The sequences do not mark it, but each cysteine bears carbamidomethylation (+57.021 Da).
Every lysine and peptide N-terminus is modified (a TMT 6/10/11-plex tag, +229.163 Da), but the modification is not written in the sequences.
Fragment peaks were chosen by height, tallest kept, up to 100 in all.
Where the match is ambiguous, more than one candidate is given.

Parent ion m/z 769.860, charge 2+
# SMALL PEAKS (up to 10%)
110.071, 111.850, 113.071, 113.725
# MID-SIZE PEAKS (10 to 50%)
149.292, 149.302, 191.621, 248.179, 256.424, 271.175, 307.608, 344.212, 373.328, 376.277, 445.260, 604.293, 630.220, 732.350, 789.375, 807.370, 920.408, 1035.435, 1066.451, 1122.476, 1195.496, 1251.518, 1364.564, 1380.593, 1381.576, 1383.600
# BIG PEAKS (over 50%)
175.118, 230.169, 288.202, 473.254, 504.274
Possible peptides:
- NEMQGMDSELR: 99%
Modifications: only the fixed ones; Calculated monoisotopic mass: 1537.7068 Da; Explained intensity: 72%; Backbone bonds with an ion: 10 of 10; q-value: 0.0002; Neutral mass: 1537.705 Da
Labelled peaks: {"175.118": "y1", "230.169": "tag ion", "271.175": "y2-NH3", "288.202": "y2", "344.212": "b1", "445.260": "a2", "473.254": "b2", "504.274": "y4", "604.293": "b3", "732.350": "b4", "789.375": "b5", "807.370": "y7", "920.408": "b6", "1035.435": "b7", "1066.451": "y9", "1122.476": "b8", "1195.496": "y10", "1251.518": "b9"}

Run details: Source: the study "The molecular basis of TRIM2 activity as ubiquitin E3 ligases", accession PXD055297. Species listed for the study: Homo sapiens and Mus musculus. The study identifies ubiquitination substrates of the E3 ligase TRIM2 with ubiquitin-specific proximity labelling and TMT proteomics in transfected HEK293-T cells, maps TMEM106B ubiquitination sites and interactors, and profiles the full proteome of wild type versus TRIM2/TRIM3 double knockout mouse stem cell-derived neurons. The sample: method: TMT isobaric labelling, high pH reversed-phase fractionation, nanoLC-MS/MS DDA; fraction: fraction 3. The protein sample was treated with trypsin for digestion. Fragmentation type: HCD.